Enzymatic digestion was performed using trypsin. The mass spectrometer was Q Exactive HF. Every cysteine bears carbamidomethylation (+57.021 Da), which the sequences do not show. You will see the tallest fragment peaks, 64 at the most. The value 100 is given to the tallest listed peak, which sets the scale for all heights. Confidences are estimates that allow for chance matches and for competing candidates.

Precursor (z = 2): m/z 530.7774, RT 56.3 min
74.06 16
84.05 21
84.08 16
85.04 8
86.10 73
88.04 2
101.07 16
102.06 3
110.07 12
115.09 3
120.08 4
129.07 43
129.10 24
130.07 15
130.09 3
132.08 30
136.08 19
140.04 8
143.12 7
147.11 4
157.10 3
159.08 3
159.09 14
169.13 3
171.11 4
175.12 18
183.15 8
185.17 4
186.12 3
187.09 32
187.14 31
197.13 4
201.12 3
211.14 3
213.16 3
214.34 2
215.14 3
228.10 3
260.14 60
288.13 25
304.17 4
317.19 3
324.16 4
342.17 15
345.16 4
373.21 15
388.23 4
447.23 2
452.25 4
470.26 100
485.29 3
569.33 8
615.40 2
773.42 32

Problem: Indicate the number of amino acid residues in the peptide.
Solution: It contains 9 residues.

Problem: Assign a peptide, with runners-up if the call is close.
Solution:
* TWGFVPPEK (prob. 99%)

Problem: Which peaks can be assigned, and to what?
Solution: y1+ 147.11 | y3+ 373.21 | y4+ 470.26 | y5+ 569.33 | y7+ 773.42 | b2+ 288.13 | b3+ 345.16 | y1-H2O+ 129.10 | y1-NH3+ 130.09 | y4-H2O+ 452.25 | a1+ 74.06 | a2+ 260.14 | int(GFV) 304.17 | int(PPE) 324.16 | immonium E-H2O 84.05 | immonium K-NH3 84.08 | immonium E 102.06 | immonium F 120.08 | immonium W 159.09

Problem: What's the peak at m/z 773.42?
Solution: m/z 773.42 is y7+: the last 7 residues (GFVPPEK), charge 1+.

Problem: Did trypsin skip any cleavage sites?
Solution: No missed sites.

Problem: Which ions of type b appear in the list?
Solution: b2 and b3.

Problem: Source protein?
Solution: Bifunctional (P)ppGpp synthetase/guanosine-3',5'-bis(Diphosphate) 3'-pyrophosphohydrolase (NMQ05_08710, A0ACD4BAH1, Microbacterium maritypicum), residues 170 to 178 (other genes whose proteins hold it: 1).